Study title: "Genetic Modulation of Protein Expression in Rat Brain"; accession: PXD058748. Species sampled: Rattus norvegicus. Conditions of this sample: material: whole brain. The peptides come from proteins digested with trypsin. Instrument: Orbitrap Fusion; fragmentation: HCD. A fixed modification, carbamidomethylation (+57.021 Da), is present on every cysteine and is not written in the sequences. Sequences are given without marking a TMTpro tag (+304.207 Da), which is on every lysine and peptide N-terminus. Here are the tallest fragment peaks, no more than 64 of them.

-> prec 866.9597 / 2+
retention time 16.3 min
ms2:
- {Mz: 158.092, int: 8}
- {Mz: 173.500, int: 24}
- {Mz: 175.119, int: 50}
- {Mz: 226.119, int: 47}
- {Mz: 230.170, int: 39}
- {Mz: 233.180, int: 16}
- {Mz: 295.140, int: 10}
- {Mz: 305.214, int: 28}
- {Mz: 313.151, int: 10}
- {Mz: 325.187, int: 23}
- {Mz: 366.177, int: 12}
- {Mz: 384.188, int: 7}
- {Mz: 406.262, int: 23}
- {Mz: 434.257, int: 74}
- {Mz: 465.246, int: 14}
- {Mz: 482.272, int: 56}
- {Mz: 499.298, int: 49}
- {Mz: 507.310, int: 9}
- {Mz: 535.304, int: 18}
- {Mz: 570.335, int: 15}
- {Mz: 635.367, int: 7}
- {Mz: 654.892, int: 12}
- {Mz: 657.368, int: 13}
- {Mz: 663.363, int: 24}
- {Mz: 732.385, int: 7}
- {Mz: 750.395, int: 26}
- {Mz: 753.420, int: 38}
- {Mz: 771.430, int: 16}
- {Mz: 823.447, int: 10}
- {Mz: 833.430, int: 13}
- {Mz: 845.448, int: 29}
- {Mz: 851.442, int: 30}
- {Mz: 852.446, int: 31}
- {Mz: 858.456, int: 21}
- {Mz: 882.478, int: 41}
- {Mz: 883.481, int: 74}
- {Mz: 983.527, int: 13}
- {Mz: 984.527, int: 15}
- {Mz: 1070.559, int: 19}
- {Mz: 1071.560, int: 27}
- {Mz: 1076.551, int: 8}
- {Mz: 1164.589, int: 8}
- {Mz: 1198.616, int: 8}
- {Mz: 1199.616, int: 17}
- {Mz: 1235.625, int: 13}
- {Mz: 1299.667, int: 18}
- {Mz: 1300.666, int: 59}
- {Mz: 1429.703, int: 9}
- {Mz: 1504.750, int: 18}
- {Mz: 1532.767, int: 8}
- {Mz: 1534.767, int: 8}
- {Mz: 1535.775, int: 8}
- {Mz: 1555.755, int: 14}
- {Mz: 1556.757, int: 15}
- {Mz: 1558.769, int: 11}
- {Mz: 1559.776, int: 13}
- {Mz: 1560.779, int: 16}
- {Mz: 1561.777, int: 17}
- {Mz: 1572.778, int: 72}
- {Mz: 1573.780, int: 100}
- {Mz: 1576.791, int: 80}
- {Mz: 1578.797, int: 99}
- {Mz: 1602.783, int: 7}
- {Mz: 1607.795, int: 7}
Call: ETQSTPQSAPQVR
Probability: 99%
Modified residues: only the fixed ones; Molecular formula: C66[13C]7H122N20[15N]2O26; Calculated monoisotopic mass: 1731.9076 Da; Share of listed intensity explained: 41%; Bond coverage: 9 of 12; Neutral mass: 1731.905 Da
Interpreted peaks:
b1	434.257
y4-NH3	482.272
y1	175.119
y4	499.298
y8	882.478
b5 isotope	852.446
b5	851.442
whole tag	305.214
b4	750.395
b3	663.363
int PQV	325.187
a1	406.262
y10	1070.559
b2	535.304
y12	1299.667
y5	570.335
y9 isotope	984.527
y6	657.368
y9	983.527
b5-H2O	833.430
a5	823.447
int PQS	313.151
int PQS-H2O	295.140
a2	507.310
y11	1198.616
b7	1076.551
y1-NH3	158.092
b4-H2O	732.385
int PQSA	384.188
a3	635.367